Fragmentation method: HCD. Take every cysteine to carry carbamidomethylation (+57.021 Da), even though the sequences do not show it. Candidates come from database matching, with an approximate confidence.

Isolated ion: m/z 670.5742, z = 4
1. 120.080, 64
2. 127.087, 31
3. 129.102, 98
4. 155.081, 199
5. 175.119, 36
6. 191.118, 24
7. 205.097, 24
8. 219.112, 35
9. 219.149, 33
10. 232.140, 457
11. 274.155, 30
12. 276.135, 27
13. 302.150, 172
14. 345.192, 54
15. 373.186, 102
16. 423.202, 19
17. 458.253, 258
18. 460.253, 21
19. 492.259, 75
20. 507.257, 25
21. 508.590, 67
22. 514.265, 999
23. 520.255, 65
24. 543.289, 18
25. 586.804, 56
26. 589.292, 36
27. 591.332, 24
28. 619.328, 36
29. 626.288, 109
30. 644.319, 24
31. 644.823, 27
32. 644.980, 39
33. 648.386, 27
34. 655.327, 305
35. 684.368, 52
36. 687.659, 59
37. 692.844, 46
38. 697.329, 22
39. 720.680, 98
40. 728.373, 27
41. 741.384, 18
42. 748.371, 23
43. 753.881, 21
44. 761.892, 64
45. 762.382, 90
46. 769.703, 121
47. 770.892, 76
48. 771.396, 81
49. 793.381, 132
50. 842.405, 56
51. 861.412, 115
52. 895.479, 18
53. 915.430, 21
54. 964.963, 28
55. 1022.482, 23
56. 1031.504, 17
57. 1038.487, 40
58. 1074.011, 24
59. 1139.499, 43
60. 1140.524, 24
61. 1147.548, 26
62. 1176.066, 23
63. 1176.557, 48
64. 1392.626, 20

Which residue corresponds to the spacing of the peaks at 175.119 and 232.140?
The observed gap, 57.021, agrees with the residue mass of glycine (G), 57.021.

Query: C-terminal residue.
It is arginine (R).

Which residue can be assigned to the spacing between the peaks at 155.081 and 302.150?
The interval measures 147.069 and matches phenylalanine (F), residue mass 147.068.

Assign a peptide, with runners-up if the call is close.
1. PGFAFVEFEDPRDAADAVRELDGR (very strong)

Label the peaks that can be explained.
immonium F: 120.080
a(2): 127.087
b(2): 155.081
y(1): 175.119
int FA-CO: 191.118
int GF: 205.097
int FA: 219.112
y(2): 232.140
a(3): 274.155
int GFA: 276.135
b(3): 302.150
a(4): 345.192
b(4): 373.186
int GFAF: 423.202
y(8)²⁺: 458.253
y(4): 460.253
a(5): 492.259
y(9)-NH3²⁺: 507.257
y(14)³⁺: 514.265
b(5): 520.255
y(11)²⁺: 586.804
y(5): 589.292
a(6): 591.332
b(6): 619.328
int PRDAAD: 626.288
y(12)²⁺: 644.319
y(12)²⁺ iso1: 644.823
y(18)³⁺: 687.659
y(19)³⁺: 720.680
y(6)-NH3: 728.373
b(7): 748.371
y(14)-H2O²⁺: 761.892
y(14)-NH3²⁺: 762.382
y(20)³⁺: 769.703
y(14)²⁺: 770.892
y(14)²⁺ iso1: 771.396
y(21)³⁺: 793.381
y(22)³⁺: 842.405
y(23)³⁺: 861.412
b(10): 1139.499

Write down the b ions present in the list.
b2, b3, b4, b5, b6, b7 and b10.

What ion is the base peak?
m/z 514.265 corresponds to y(14)³⁺, i.e. the last 14 residues (PRDAADAVRELDGR), charge 3+.

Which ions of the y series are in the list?
y1, y2, y4, y5, y8, y11, y12, y14, y18, y19, y20, y21, y22 and y23.

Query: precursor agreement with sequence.
With a calculated m/z of 670.5754, the error comes to -1.8 ppm.